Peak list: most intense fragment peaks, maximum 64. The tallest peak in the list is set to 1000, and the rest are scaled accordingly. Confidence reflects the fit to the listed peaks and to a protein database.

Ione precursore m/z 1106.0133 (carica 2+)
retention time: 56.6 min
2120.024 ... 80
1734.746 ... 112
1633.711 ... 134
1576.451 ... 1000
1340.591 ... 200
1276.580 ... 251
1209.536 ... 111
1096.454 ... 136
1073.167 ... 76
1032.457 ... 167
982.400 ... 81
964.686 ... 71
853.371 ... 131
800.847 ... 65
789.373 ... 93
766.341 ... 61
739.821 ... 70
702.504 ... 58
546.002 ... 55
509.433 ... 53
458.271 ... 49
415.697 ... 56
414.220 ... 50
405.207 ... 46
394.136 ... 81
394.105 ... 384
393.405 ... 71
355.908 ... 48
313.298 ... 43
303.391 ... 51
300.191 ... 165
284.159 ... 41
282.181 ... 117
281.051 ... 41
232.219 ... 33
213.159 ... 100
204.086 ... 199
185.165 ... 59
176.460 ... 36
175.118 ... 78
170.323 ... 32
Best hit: VLSLTNNEMLNESDEM[+15.9949]SIR (secure)
Modifications: oxidation on M16; Elemental formula: C89H151N25O36S2; Intensity explained: 43%; Backbone bonds with an ion: 9 of 18; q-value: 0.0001; Observed mass: 2210.012 Da
Ions assigned:
175.12,y1
185.17,a2
213.16,b2
282.18,b3-H2O
300.19,b3
458.27,y4-CH4SO
766.34,y6
789.37,y7-CH4SO
853.37,y7
982.40,y8
1032.46,y9-CH4SO
1096.45,y9
1209.54,y10
1276.58,y11-CH4SO
1340.59,y11
1633.71,y14-CH4SO
1734.75,y15-CH4SO

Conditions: Sample species: Schistosoma mansoni. The sample: material: esophageal fragment of adult worm; time: adult, 45 days after mouse infection. Enzymatic digestion was performed using trypsin. Instrument = Q Exactive HF.